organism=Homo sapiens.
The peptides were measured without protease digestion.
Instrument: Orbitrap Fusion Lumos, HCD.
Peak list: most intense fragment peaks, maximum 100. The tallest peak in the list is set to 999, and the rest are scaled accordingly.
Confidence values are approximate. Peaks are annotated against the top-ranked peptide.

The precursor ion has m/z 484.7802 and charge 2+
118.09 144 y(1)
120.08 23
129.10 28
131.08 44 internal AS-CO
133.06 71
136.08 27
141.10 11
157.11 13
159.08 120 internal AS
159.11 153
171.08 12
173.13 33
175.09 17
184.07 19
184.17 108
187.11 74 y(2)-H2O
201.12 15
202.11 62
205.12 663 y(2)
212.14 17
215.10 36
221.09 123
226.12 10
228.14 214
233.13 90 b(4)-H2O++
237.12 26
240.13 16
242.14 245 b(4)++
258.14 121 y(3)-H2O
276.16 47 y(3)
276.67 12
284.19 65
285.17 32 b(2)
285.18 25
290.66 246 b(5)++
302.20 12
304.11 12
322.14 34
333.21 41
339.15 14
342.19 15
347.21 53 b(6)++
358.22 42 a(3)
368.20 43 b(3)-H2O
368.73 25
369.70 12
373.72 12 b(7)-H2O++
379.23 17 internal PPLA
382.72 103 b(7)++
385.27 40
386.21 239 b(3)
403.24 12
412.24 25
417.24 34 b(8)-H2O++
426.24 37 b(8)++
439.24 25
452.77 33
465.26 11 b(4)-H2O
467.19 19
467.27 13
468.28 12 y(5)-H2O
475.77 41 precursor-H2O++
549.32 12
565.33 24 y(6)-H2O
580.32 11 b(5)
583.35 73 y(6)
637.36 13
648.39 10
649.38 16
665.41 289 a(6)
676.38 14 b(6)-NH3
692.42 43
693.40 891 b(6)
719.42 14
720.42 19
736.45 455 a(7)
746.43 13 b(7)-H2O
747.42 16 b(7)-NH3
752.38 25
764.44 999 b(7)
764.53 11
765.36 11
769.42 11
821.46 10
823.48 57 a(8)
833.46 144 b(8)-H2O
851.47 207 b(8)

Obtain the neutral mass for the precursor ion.
967.546 Da, from (m/z − 1.00728) × 2.

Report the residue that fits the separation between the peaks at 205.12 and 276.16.
The interval measures 71.04 and matches alanine (A), residue mass 71.04.

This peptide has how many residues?
Residues: 9.

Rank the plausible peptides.
1) RQTPPLASV	0.99

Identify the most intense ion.
Assignment for m/z 764.44: b(7), i.e. the first 7 residues (RQTPPLA), charge 1+.

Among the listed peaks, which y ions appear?
y1, y2, y3 and y6.

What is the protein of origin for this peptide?
Interleukin-15 receptor subunit alpha (IL15RA, Q13261), residues 231 to 239.